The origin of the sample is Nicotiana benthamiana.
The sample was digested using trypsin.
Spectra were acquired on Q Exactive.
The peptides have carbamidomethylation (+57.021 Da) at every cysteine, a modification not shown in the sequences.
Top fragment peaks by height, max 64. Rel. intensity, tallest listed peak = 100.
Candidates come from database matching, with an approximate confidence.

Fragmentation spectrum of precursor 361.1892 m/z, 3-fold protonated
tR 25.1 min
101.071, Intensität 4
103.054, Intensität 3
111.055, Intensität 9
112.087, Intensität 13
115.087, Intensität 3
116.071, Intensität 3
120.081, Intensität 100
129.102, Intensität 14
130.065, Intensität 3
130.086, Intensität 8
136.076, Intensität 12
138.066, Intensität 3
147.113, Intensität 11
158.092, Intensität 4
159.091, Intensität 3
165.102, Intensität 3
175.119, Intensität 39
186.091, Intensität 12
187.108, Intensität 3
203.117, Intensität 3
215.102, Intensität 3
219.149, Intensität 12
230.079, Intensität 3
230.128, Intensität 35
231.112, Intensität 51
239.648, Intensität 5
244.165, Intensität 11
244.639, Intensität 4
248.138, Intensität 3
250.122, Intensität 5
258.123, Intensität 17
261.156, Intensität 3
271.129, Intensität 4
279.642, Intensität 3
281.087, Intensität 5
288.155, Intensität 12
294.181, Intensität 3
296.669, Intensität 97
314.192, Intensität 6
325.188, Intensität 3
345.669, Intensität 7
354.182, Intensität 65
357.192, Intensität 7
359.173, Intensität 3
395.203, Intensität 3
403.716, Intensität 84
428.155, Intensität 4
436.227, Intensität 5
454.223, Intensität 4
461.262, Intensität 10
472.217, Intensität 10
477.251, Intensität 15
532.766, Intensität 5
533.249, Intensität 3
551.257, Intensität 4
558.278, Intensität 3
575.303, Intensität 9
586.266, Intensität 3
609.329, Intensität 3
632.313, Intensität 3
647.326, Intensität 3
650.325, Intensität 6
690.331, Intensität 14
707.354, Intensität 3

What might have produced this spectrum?
QFVDNFRR
Match confidence: near certain, 99%
Next best: none

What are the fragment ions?
m/z 120.081: imm. F
m/z 296.669: y4^2+
m/z 403.716: y6^2+
m/z 354.182: y5^2+
m/z 175.119: y1
m/z 258.123: b2-H2O
m/z 477.251: y7^2+
m/z 690.331: y5-NH3
m/z 112.087: imm. R-NH3
m/z 288.155: y4-NH3^2+
m/z 461.262: y3-NH3
m/z 472.217: b4-H2O
m/z 575.303: y4-NH3
m/z 357.192: b3-H2O
m/z 345.669: y5-NH3^2+
m/z 314.192: y2-NH3
m/z 239.648: y3^2+
m/z 454.223: b7^2+
m/z 101.071: a1
m/z 158.092: y1-NH3
m/z 215.102: int VD
m/z 533.249: int DNFR
m/z 248.138: a2
m/z 586.266: b5-H2O
m/z 230.079: int DN
m/z 395.203: y6-NH3^2+
m/z 187.108: int VD-CO
m/z 707.354: y5

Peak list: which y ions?
y1, y3, y4, y5, y6 and y7.

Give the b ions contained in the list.
b7.